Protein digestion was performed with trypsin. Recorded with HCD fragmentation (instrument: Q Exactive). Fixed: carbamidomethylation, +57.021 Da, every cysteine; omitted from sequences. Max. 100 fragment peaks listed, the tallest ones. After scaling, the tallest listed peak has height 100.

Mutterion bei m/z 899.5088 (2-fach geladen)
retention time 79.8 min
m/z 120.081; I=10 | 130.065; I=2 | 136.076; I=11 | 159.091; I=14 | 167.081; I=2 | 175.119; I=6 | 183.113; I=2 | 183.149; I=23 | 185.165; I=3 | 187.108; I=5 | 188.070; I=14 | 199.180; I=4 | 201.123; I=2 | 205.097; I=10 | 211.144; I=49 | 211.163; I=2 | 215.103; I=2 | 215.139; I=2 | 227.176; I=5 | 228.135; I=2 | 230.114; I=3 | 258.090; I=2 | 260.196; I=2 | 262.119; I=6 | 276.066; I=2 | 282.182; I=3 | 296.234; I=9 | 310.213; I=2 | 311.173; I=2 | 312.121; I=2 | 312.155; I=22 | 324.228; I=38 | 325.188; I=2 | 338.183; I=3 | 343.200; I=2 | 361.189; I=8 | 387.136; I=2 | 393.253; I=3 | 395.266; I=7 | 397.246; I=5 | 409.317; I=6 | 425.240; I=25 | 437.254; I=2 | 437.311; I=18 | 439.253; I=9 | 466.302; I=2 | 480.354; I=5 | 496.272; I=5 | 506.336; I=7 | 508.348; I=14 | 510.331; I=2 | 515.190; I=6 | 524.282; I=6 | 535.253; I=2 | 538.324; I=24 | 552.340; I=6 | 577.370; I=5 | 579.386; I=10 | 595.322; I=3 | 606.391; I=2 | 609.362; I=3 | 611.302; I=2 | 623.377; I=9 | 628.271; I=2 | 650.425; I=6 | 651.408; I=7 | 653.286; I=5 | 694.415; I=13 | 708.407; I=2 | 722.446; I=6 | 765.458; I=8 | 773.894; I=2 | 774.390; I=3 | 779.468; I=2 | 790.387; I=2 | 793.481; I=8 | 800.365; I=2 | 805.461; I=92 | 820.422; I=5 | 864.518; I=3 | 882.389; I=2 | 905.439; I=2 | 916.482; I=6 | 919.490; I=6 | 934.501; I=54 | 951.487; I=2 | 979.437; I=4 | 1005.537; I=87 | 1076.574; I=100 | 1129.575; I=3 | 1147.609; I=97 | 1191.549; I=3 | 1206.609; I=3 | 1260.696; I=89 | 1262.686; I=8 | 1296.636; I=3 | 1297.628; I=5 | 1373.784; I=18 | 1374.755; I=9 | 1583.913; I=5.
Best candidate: DVPLILAAAEPIASVYR (confidence 0.99)
Molecular formula: C83H136N20O24
Monoisotopic mass: 1797.0036 Da
Mass error: -0.3 ppm
Residues whose order the peaks leave open: D1-V2
What each peak is: imm(Y) = 136.076; y1+ = 175.119; int. PL-CO = 183.149; a2+ = 187.108; int. LI-CO = 199.180; int. PL = 211.144; b2+ = 215.103; int. LI = 227.176; int. PIA = 282.182; int. VPL = 310.213; b3+ = 312.155; int. PLI = 324.228; y2+ = 338.183; a4+ = 397.246; b4+ = 425.240; y3+ = 437.254; int. PLIL = 437.311; int. PLILA = 508.348; a5+ = 510.331; y4+ = 524.282; b5+ = 538.324; int. PLILAA = 579.386; y5+ = 595.322; b6+ = 651.408; y6+ = 708.407; b7+ = 722.446; b8+ = 793.481; y7+ = 805.461; b9+ = 864.518; y8-H2O+ = 916.482; y8+ = 934.501; y9+ = 1005.537; y10+ = 1076.574; y11+ = 1147.609; y12+ = 1260.696; y13+ = 1373.784; y15+ = 1583.913